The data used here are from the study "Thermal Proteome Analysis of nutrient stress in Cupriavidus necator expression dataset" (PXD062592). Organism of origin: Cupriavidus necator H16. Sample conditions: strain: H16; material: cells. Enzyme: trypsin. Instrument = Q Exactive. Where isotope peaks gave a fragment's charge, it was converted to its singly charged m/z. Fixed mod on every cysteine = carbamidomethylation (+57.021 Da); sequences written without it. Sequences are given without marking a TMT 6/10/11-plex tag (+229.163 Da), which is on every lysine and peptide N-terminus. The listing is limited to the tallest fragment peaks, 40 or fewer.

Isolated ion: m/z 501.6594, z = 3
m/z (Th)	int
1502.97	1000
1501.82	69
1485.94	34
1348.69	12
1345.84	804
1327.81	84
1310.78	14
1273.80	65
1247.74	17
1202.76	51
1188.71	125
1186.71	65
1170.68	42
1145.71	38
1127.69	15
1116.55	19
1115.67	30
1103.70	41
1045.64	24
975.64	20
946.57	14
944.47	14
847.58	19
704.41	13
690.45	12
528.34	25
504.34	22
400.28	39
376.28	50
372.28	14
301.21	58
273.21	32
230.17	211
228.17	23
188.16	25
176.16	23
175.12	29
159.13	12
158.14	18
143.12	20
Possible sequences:
#1 AVQQNKK | 0.90
Modifications: only the fixed ones
Elemental formula: C58[13C]12H122N15[15N]3O17
Error: +1.0 ppm
Intensity explained: 49%
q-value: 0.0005
Source protein: Large ribosomal subunit protein bL32 (rpmF, Q0K8L7)
Location: 2-8
Neutral mass: 1501.956 Da
Order not fixed by the main ion series: N5-K6
Ion assignments: 376.28 [y1 +K] | 847.58 [y3 +NK] | 975.64 [y4 +Q] | 1103.70 [y5 +Q] | 1202.76 [y6 +V] | 301.21 [b1 +A] | 400.28 [b2 +V] | 528.34 [b3 +Q] | 1127.69 [b6 +QNK] | 273.21 [a1] | 372.28 [a2] | 1502.97 [precursor] | 230.17 [intact tag]